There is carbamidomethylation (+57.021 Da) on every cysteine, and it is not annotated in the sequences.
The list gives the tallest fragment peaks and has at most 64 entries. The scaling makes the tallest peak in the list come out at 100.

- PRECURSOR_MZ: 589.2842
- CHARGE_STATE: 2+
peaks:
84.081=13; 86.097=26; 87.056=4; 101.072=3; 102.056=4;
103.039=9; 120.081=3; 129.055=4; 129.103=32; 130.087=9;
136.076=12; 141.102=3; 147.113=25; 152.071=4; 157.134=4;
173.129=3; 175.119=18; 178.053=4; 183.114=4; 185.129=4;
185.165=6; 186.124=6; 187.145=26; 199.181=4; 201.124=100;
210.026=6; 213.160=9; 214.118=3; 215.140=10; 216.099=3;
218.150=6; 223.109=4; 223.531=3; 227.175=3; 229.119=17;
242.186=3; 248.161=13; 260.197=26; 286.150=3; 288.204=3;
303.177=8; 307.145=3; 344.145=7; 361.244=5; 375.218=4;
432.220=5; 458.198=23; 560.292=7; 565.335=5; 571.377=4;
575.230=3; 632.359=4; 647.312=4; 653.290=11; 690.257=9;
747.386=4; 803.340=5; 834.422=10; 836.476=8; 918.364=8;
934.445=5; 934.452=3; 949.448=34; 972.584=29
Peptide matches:
#1 DIDSDEKDLK: 0.99
Modifications: none; Species: Saccharomyces cerevisiae; Neutral mass: 1176.554 Da
Interpreted peaks: 84.08 -> imm. K-NH3, 86.10 -> imm. L/I, 102.06 -> imm. E, 129.10 -> y1-H2O, 130.09 -> y1-NH3, 147.11 -> y1, 201.12 -> a2, 229.12 -> b2, 242.19 -> y2-H2O, 260.20 -> y2, 344.15 -> b3, 375.22 -> y3, 632.36 -> y5, 747.39 -> y6, 803.34 -> b7, 834.42 -> y7, 918.36 -> b8, 949.45 -> y8

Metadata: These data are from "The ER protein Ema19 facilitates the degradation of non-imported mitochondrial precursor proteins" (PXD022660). Species in the dataset: Chlamydomonas reinhardtii and Saccharomyces cerevisiae. The digestion used trypsin. Spectra were acquired on Q Exactive HF. Note that fragments of known charge are reported as if singly charged.